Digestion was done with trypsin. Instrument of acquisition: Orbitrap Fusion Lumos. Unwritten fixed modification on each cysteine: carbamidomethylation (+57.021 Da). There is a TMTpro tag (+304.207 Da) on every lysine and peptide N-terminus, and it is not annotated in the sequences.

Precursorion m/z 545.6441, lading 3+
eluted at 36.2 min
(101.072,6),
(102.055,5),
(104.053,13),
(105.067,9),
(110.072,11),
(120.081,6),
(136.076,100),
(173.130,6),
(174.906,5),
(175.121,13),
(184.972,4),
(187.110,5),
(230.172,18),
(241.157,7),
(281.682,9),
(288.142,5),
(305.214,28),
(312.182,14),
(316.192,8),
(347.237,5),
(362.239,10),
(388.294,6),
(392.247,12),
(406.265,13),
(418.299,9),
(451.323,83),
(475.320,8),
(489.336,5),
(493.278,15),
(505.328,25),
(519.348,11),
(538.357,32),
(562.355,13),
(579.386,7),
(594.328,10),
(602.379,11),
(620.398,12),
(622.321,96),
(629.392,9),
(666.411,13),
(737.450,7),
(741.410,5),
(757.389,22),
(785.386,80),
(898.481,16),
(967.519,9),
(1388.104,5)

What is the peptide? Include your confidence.
- GMEYLASQK | 0.99

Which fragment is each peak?
136.076 → imm Y
622.321 → b3
451.323 → y1
785.386 → b4
305.214 → whole tag
757.389 → a4
898.481 → b5
493.278 → b2
562.355 → y2-17
666.411 → y3
104.053 → imm M
594.328 → a3
362.239 → b1
281.682 → y2-17^2+
579.386 → y2
737.450 → y4
101.072 → imm Q
102.055 → imm E

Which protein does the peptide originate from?
Fibroblast growth factor receptor 3 (Fgfr3, Q61851), residues 598 to 606; it is shared, with other genes numbering 1.

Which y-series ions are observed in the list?
y1, y2, y3 and y4.

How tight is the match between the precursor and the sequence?
From the calculated m/z, 545.6404, an error of +6.7 ppm follows.

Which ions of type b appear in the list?
b1, b2, b3, b4 and b5.